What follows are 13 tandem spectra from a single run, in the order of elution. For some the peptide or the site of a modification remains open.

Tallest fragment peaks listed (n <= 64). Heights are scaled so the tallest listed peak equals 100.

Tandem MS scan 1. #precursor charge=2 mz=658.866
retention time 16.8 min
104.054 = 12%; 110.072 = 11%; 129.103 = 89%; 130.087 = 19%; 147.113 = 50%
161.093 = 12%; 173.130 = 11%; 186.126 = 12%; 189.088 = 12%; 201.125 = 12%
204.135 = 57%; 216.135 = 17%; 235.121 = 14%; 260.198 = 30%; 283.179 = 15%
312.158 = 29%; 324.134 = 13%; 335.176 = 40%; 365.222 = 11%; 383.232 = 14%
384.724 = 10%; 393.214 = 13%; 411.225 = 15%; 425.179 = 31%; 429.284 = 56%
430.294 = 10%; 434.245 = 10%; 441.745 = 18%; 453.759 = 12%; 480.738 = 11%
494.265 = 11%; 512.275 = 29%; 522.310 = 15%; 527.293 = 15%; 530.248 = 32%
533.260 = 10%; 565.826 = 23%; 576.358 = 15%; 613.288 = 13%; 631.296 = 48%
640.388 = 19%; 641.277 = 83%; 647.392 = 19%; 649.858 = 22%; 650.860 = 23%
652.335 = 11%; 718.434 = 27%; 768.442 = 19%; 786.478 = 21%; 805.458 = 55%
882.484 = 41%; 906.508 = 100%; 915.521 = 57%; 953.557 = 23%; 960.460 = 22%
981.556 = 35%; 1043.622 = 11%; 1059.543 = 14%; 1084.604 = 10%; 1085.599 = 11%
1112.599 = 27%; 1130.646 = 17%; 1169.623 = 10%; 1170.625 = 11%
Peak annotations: 147.113 [y1 +K]; 429.284 [y4 +PGK]; 576.358 [y5 +F]; 647.392 [y6 +A]; 718.434 [y7 +A]; 805.458 [y8 +S]; 906.508 [y9 +T]; 453.759 [y9²⁺]; 312.158 [b3 +[-18.0106]-EVT]; 411.225 [b4 +V]; 512.275 [b5 +T]; 1170.625 [b12]; 129.103 [y1-H2O]; 130.087 [y1-NH3]; 393.214 [b4-H2O]; 494.265 [b5-H2O]; 652.335 [b7-H2O]; 383.232 [a4]; 649.858 [p-H2O²⁺]; 283.179 [PGK internal]
Putative peptide: [-18.0106]-EVTVTSAAFPGKK 0.60

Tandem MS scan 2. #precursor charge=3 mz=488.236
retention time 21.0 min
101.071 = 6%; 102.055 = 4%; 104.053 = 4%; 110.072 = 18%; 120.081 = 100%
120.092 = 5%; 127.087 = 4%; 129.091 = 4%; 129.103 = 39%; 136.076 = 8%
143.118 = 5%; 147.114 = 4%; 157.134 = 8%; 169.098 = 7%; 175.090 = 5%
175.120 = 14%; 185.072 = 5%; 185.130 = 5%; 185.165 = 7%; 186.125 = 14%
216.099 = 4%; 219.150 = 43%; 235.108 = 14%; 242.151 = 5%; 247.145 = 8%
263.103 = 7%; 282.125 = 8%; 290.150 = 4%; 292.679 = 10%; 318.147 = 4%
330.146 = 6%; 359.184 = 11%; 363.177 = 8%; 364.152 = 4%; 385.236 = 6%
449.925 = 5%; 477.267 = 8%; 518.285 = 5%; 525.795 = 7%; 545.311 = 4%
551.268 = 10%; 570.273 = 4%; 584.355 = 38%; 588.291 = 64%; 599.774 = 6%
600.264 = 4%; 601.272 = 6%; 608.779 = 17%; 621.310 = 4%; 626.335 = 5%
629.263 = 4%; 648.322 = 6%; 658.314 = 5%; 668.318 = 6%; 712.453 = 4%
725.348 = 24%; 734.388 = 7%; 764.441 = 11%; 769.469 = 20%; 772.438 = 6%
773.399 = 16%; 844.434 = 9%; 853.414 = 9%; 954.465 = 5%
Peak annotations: 175.120 [y1 +R]; 588.291 [y4 +PNW[+15.9949]]; 725.348 [y5 +H]; 363.177 [y5²⁺]; 853.414 [y6 +Q]; 954.465 [y7 +T]; 551.268 [y8²⁺ +F]; 608.779 [y9²⁺ +D]; 658.314 [y10²⁺ +V]; 247.145 [b2 +FV]; 359.184 [y2-H2O]; 599.774 [y9-H2O²⁺]; 600.264 [y9-NH3²⁺]; 219.150 [a2]; 235.108 [DF-CO internal]; 263.103 [DF internal]; 364.152 [DFT internal]; 101.071 [Imm-Q]; 110.072 [Imm-H]; 120.081 [Imm-F]
Putative peptide: FVDFTQHPNW[+15.9949]R 0.70; FVDFTQHP[+15.9949]NWR 0.05

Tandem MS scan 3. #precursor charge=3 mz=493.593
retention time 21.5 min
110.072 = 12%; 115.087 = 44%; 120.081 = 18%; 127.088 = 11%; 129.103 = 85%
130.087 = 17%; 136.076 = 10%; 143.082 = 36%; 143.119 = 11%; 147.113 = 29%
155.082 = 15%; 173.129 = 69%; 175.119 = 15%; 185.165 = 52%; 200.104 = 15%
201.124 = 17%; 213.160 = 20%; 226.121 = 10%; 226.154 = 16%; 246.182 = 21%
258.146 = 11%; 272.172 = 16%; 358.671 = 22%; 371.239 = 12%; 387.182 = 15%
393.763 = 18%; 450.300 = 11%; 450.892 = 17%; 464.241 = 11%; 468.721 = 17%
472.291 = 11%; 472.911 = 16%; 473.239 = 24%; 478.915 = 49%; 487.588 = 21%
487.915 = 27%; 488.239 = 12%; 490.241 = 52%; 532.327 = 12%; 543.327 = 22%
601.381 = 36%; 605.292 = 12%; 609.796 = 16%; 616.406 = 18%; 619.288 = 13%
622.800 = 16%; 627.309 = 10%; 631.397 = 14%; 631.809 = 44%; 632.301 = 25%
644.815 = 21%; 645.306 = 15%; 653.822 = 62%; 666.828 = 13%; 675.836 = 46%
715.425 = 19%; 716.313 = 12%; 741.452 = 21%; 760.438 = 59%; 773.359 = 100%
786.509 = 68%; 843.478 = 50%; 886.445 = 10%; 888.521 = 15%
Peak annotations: 175.119 [y1 +R]; 272.172 [y2 +P]; 371.239 [y3 +V]; 472.291 [y4 +T]; 543.327 [y5 +A]; 627.309 [y11²⁺]; 675.836 [y12²⁺ +P]; 450.892 [y12³⁺]; 226.154 [b2 +KP]; 468.721 [b8²⁺]; 666.828 [y12-H2O²⁺]; 487.588 [p-H2O³⁺]; 487.915 [p-NH3³⁺]
Putative peptide: KPTTILEDATVPR with a calcium ion in place of two protons (+37.947 Da); the site is not settled 0.40

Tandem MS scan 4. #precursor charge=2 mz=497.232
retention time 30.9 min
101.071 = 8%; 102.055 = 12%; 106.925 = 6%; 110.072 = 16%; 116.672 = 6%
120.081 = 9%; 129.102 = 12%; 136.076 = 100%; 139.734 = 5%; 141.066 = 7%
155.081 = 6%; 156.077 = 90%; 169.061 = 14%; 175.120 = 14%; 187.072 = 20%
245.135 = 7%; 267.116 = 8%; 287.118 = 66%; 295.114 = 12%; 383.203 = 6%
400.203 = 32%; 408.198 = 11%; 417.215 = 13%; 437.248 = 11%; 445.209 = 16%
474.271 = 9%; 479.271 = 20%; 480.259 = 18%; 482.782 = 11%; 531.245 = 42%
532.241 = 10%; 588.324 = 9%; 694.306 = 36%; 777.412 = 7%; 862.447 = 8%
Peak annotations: 156.077 [y1 +H]; 287.118 [y2 +M]; 400.203 [y3 +I]; 531.245 [y4 +M]; 694.306 [y5 +Y]; 187.072 [b2 +EG]; 169.061 [b2-H2O]; 445.209 [b4-H2O]; 102.055 [a1]; 245.135 [MI internal]; 267.116 [YM-CO internal]; 295.114 [YM internal]; 408.198 [LYM internal]; 110.072 [Imm-H]; 136.076 [Imm-Y]
Putative peptide: EGLYMIMH 0.99
Source protein: Small ribosomal subunit protein bS6 (rpsF, A0A1M6D3X8)

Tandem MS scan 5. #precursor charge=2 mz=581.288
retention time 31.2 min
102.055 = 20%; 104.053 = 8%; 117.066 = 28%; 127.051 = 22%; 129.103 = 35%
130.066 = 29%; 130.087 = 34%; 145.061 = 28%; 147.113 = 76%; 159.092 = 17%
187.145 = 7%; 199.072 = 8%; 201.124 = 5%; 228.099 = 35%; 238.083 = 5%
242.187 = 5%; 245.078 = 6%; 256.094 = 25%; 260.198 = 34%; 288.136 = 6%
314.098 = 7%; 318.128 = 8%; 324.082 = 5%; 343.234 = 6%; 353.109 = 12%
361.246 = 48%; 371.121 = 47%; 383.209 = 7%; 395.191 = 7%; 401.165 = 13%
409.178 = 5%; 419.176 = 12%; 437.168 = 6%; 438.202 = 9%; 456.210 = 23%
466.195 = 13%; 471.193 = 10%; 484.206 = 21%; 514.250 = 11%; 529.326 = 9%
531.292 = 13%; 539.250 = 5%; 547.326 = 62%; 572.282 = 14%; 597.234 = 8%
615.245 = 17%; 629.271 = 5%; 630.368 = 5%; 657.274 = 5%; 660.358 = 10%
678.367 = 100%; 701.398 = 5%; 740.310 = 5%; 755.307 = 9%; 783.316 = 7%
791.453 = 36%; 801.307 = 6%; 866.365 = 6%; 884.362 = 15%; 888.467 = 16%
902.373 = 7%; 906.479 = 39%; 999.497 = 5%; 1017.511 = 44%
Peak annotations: 147.113 [y1 +K]; 260.198 [y2 +I]; 361.246 [y3 +T]; 547.326 [y4 +W]; 678.367 [y5 +M]; 791.453 [y6 +I]; 906.479 [y7 +D]; 1017.511 [y8 +E[-18.0106]]; 145.061 [b2 +GS]; 256.094 [b3 +E[-18.0106]]; 371.121 [b4 +D]; 484.206 [b5 +I]; 615.245 [b6 +M]; 902.373 [b8 +WT]; 129.103 [y1-H2O]; 130.087 [y1-NH3]; 242.187 [y2-H2O]; 343.234 [y3-H2O]; 660.358 [y5-H2O]; 888.467 [y7-H2O]; 999.497 [y8-H2O]; 127.051 [b2-H2O]; 238.083 [b3-H2O]; 353.109 [b4-H2O]; 466.195 [b5-H2O]; 597.234 [b6-H2O]; 783.316 [b7-H2O]; 884.362 [b8-H2O]; 117.066 [a2]; 228.099 [a3]; 456.210 [a5]; 572.282 [p-H2O²⁺]; 199.072 [SE[-18.0106] internal]; 288.136 [WT internal]; 314.098 [SE[-18.0106]D internal]; 318.128 [MW internal]; 401.165 [MWT-H2O internal]; 419.176 [MWT internal]; 471.193 [E[-18.0106]DIM internal]; 104.053 [Imm-M]; 159.092 [Imm-W]
Putative peptide: GSE[-18.0106]DIMWTIK 0.75; GSED[-18.0106]IMWTIK 0.10

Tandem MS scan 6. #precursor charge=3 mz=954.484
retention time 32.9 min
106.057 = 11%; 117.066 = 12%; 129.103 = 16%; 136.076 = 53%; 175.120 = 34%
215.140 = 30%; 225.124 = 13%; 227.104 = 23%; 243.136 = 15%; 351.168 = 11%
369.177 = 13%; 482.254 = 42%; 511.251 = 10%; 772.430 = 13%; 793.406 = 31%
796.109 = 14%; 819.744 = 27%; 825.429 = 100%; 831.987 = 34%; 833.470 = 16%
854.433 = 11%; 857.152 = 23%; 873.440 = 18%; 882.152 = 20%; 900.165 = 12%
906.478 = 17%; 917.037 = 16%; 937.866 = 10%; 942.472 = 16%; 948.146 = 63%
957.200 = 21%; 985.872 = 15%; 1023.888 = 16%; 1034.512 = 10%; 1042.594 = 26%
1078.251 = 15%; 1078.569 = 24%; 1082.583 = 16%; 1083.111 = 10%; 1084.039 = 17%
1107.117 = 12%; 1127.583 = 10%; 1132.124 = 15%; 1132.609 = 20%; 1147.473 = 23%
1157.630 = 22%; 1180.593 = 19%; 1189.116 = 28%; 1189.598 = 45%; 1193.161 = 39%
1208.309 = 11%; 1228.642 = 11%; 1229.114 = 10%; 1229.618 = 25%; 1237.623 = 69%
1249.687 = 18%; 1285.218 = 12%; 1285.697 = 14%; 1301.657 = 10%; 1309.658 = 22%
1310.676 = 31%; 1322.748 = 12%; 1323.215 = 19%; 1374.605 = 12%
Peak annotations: 175.120 [y1 +R]; 482.254 [y7²⁺]; 1084.039 [y17²⁺]; 1189.116 [y19²⁺ +PL]; 1237.623 [y20²⁺ +P]; 854.433 [y21³⁺ +S]; 1309.658 [y22²⁺ +G]; 873.440 [y22³⁺]; 243.136 [b2 +EL]; 1180.593 [y19-NH3²⁺]; 1228.642 [y20-H2O²⁺]; 1229.114 [y20-NH3²⁺]; 225.124 [b2-H2O]; 369.177 [b4-H2O]; 215.140 [a2]; 948.146 [p-H2O³⁺]; 136.076 [Imm-Y]; 1229.618 [y20-NH3²⁺ 13C]
Putative peptide: ELGSPPLGNLYLERNEDFLENERR with an M+1 precursor 0.90
Source protein: PAS domain S-box-containing protein/diguanylate cyclase (GGDEF) domain-containing protein (SAMN02745219_03215, A0A1M6LQD4)

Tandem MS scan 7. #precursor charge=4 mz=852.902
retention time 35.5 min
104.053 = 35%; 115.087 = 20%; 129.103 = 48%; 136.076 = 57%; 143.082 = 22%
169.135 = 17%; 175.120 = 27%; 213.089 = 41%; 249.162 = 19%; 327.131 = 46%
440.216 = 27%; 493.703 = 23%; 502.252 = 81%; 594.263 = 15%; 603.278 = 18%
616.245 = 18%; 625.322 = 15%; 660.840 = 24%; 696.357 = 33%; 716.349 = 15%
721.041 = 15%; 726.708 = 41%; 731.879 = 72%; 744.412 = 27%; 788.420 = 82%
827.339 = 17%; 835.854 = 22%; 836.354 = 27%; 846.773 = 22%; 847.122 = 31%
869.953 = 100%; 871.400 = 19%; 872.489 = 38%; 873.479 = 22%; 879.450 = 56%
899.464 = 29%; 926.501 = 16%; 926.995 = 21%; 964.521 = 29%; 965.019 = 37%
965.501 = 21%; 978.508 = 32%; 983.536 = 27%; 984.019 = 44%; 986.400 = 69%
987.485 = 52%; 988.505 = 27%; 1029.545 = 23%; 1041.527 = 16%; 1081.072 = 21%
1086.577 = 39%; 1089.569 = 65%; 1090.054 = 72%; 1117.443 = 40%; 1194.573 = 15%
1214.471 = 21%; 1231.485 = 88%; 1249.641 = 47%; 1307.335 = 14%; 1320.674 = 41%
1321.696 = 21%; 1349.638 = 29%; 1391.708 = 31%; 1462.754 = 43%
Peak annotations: 175.120 [y1 +R]; 744.412 [y6]; 872.489 [y7 +Q]; 1086.577 [y9 +VD]; 1249.641 [y10 +Y]; 625.322 [y10²⁺]; 1320.674 [y11 +A]; 660.840 [y11²⁺]; 1391.708 [y12 +A]; 696.357 [y12²⁺]; 1462.754 [y13 +A]; 731.879 [y13²⁺]; 788.420 [y14²⁺ +I]; 869.953 [y15²⁺ +Y]; 926.501 [y16²⁺ +L]; 1089.569 [y19²⁺ +PDN]; 726.708 [y19³⁺]; 143.082 [b2 +AA]; 594.263 [b6]; 986.400 [b9 +NYD]; 493.703 [b9²⁺]; 1117.443 [b10 +M]; 1231.485 [b11 +N]; 616.245 [b11²⁺]; 835.854 [b15²⁺]; 1214.471 [b11-NH3]; 827.339 [b15-NH3²⁺]; 115.087 [a2]; 213.089 [PD internal]; 327.131 [NPD internal]; 440.216 [PDNL internal]; 603.278 [PDNLY internal]; 104.053 [Imm-M]; 136.076 [Imm-Y]; 836.354 [b15²⁺ 13C]
Putative peptide: AANAEHNYDMNPDNLYIAAAYVDQGPTWKR 0.99
Source protein: Large ribosomal subunit protein uL22 (rplV, A0A1M6G8B6)

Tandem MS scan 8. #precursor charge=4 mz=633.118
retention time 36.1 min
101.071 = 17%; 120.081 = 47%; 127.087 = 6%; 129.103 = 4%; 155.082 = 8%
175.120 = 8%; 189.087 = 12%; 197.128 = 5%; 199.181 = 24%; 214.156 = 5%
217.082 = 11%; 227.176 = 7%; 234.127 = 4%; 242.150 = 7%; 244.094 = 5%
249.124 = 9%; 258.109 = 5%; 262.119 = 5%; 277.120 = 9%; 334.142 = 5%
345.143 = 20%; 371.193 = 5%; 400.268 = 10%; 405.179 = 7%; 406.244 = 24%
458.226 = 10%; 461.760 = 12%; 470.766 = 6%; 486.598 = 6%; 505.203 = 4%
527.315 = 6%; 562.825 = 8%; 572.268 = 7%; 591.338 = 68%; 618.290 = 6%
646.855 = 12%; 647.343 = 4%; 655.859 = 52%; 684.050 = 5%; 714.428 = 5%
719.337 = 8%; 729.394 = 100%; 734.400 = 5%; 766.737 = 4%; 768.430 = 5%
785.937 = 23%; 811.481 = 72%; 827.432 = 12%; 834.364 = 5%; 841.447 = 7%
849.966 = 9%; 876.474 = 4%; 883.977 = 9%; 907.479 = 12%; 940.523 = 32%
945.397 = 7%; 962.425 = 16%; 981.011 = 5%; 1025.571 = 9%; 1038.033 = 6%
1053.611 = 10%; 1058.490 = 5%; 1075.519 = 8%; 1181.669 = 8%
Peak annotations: 734.400 [y6]; 876.474 [y8 +AA]; 827.432 [y15²⁺]; 883.977 [y16²⁺ +I]; 940.523 [y17²⁺ +L]; 1025.571 [y19²⁺ +GL]; 684.050 [y19³⁺]; 768.430 [y22³⁺ +GPV]; 227.176 [b2 +II]; 129.103 [y1-H2O]; 199.181 [a2]; 101.071 [Imm-Q]
Putative peptide: IIGPVGLLIGEHNINIAAM[+15.9949]QVGRK 0.40

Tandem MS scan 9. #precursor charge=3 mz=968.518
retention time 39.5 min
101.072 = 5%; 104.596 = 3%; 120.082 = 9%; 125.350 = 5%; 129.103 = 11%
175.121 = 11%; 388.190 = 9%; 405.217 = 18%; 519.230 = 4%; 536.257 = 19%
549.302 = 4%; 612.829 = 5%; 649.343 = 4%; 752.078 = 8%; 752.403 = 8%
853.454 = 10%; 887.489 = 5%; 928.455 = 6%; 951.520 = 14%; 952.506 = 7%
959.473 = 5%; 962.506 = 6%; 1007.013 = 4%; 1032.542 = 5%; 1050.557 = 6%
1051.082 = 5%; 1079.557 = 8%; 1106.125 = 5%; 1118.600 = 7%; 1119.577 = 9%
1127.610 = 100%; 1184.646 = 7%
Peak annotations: 175.121 [y1 +R]; 853.454 [y16²⁺]; 951.520 [y18²⁺ +PV]; 1127.610 [y22²⁺]; 405.217 [b3 +QYL]; 536.257 [b4 +M]; 649.343 [b5 +I]; 1118.600 [y22-H2O²⁺]; 388.190 [b3-NH3]; 519.230 [b4-NH3]; 101.072 [a1]; 962.506 [p-NH3³⁺]
Putative peptide: QYLMIPGPTPVPPSVVAAMSRPMIGHR with an M+1 precursor 0.90

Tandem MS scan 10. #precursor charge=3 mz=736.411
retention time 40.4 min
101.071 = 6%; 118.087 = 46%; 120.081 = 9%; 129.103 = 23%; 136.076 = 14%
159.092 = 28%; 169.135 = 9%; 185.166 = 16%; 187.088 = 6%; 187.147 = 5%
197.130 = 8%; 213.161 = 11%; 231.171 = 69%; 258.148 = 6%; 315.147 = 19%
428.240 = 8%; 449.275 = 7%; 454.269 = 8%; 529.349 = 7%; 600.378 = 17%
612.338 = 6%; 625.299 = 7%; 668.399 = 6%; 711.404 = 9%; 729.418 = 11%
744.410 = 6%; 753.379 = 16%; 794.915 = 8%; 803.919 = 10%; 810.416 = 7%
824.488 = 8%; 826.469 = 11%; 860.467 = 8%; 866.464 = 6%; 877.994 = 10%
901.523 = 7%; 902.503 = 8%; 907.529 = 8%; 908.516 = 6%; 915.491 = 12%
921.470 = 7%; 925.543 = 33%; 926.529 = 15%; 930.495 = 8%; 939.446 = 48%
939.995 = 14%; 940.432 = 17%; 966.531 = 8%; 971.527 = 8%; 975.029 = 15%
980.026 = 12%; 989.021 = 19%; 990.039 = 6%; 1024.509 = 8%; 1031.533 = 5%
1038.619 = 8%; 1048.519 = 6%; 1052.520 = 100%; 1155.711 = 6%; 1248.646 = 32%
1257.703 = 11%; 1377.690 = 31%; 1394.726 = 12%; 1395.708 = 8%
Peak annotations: 118.087 [y1 +V]; 231.171 [y2 +L]; 1155.711 [y11]; 315.147 [b3 +GAW]; 428.240 [b4 +L]; 753.379 [b7 +STH]; 939.446 [b9 +GE]; 1052.520 [b10 +L]; 1248.646 [b12 +PV]; 1377.690 [b13 +E]; 803.919 [b15²⁺ +KT]; 860.467 [b16²⁺ +L]; 989.021 [b19²⁺ +TGV]; 213.161 [y2-H2O]; 794.915 [b15-H2O²⁺]; 930.495 [b18-H2O²⁺]; 980.026 [b19-H2O²⁺]; 101.071 [a2]; 169.135 [PV-CO internal]; 197.130 [PV internal]; 258.148 [EK internal]; 454.269 [PVEK internal]; 668.399 [PVEKTL internal]; 159.092 [Imm-W]
Putative peptide: GAWLSTHGELPVEKTLTGVLV 0.99
Source protein: sulfate adenylyltransferase (SAMN02745219_03055, A0A1M6L4S9)

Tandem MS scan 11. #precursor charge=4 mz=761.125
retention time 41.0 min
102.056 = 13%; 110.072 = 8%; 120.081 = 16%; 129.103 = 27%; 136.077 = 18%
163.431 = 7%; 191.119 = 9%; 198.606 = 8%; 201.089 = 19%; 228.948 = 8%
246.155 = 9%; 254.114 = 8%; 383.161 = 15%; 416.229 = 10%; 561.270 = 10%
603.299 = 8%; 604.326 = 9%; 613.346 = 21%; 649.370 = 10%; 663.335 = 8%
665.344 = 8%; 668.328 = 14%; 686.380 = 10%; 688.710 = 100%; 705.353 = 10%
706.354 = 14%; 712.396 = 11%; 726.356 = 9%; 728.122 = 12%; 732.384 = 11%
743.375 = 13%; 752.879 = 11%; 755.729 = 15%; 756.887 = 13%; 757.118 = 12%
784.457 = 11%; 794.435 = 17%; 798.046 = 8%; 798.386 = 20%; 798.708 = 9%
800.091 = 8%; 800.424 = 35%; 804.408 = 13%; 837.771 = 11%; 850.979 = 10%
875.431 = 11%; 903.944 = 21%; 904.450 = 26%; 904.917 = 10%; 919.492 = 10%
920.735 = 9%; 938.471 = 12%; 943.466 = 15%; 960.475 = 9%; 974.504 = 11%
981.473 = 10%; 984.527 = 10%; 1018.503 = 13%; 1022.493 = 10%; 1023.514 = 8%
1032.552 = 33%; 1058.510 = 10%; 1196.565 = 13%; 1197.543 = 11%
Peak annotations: 246.155 [y2 +AR]; 668.328 [y10²⁺]; 875.431 [y13²⁺ +WLD]; 903.944 [y14²⁺ +G]; 960.475 [y15²⁺ +L]; 1196.565 [y19²⁺]; 798.046 [y19³⁺]; 981.473 [y24³⁺]; 1018.503 [y8-NH3]; 254.114 [b3-H2O]; 102.056 [Imm-E]; 110.072 [Imm-H]; 120.081 [Imm-F]; 136.077 [Imm-Y]; 798.386 [y19³⁺ 13C]; 904.450 [y14²⁺ 13C]
Putative peptide: VN[+0.9840]GKLHPMEDLGWLDHYFRDIEEAR 0.60; VNGKLHPMEDLGWLDHYFRDIEEAR with an M+1 precursor 0.30
Source protein: Histidinol-phosphatase (SAMN02745219_00960, A0A1M6DLH7)

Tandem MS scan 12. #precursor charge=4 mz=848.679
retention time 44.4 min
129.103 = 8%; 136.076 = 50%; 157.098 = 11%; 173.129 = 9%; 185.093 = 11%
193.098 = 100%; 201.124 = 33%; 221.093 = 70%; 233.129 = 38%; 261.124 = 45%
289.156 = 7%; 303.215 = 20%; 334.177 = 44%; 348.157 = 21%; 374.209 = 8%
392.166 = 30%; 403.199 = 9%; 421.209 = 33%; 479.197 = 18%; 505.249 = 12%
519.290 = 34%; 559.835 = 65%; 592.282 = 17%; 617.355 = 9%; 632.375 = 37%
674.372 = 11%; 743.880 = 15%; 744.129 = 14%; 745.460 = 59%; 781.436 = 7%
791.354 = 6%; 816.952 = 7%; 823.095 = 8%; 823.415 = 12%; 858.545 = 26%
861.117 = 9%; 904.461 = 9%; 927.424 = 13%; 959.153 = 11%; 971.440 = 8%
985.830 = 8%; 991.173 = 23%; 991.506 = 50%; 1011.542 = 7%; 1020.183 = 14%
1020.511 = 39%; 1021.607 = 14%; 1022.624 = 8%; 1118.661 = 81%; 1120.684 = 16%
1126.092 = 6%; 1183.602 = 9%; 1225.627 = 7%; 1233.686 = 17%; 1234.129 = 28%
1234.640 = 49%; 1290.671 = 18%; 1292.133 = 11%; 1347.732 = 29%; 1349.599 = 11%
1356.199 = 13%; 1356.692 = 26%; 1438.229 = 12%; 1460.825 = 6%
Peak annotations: 303.215 [y2 +RK]; 519.290 [y4 +TD]; 632.375 [y5 +I]; 745.460 [y6 +L]; 858.545 [y7 +I]; 1021.607 [y8 +Y]; 1118.661 [y9 +P]; 559.835 [y9²⁺]; 1233.686 [y10 +D]; 1347.732 [y11 +N]; 674.372 [y11²⁺]; 1460.825 [y12 +L]; 781.436 [y13²⁺ +T]; 816.952 [y14²⁺ +A]; 1126.092 [y19²⁺]; 1183.602 [y20²⁺ +D]; 1234.129 [y21²⁺ +T]; 823.095 [y21³⁺]; 1290.671 [y22²⁺ +I]; 1356.199 [y23²⁺ +M]; 904.461 [y23³⁺]; 991.173 [y25³⁺ +PY]; 1020.183 [y26³⁺ +S]; 221.093 [b2 +GY]; 334.177 [b3 +I]; 421.209 [b4 +S]; 129.103 [y1-H2O]; 403.199 [b4-H2O]; 193.098 [a2]; 157.098 [SP-CO internal]; 173.129 [IS-CO internal]; 185.093 [SP internal]; 201.124 [IS internal]; 233.129 [PY-CO internal]; 261.124 [PY internal]; 348.157 [SPY internal]; 374.209 [PYI internal]; 392.166 [PYM internal]; 479.197 [SPYM internal]; 505.249 [PYMI internal]; 136.076 [Imm-Y]; 991.506 [y25³⁺ 13C]; 1020.511 [y26³⁺ 13C]; 1234.640 [y21²⁺ 13C]; 1356.692 [y23²⁺ 13C]
Putative peptide: GYISPYMITDTEKMEATLNDPYILITDRK 0.75

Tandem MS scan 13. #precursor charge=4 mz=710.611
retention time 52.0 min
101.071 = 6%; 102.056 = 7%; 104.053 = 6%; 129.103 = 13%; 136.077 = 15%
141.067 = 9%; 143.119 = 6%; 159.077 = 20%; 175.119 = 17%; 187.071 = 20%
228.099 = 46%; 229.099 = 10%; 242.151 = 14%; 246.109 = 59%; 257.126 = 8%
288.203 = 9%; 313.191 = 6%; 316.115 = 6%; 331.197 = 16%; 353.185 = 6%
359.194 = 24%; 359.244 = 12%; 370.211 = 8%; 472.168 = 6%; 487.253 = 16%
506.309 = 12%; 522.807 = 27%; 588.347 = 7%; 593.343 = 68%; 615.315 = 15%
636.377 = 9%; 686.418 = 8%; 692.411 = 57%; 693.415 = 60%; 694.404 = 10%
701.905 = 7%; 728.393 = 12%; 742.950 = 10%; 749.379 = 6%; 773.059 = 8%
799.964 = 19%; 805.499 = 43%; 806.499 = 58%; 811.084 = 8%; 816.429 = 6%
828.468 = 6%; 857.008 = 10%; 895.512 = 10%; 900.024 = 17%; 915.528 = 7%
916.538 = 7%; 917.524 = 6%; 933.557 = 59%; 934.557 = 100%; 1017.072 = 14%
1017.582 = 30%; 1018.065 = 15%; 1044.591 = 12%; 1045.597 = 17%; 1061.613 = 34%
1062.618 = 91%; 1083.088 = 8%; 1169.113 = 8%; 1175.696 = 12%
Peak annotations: 175.119 [y1 +R]; 915.528 [y7]; 636.377 [y10²⁺ +VEK]; 799.964 [y13²⁺ +DLV]; 900.024 [y15²⁺ +SI]; 1017.072 [y17²⁺ +YA]; 187.071 [b2 +GE]; 316.115 [b3 +E]; 159.077 [a2]; 101.071 [Imm-Q]; 102.056 [Imm-E]; 104.053 [Imm-M]; 136.077 [Imm-Y]; 916.538 [y7 13C]; 1017.582 [y17²⁺ 13C]
Putative peptide: GEESTGDMYASIDLVVEKLE[+14.0157]KQVER 0.15; GEESTGDMYASIDLVVEKLEKQVE[+14.0157]R 0.15; GEESTGDMYASIDLVVEKLEK[+14.0157]QVER 0.10

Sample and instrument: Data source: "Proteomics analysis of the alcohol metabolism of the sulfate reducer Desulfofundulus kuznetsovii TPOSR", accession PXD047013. The analysed material came from Desulfofundulus sp. TPOSR. Sample conditions: strain: TPOSR (DSM 110707); genome: GCF_011393055.1; material: cells; treatment: lactate (20 mM) as electron donor; time: mid-exponential phase. Enzyme used for proteolysis: trypsin. Mass spectrometer: Orbitrap Exploris 480. Fragmentation method: HCD.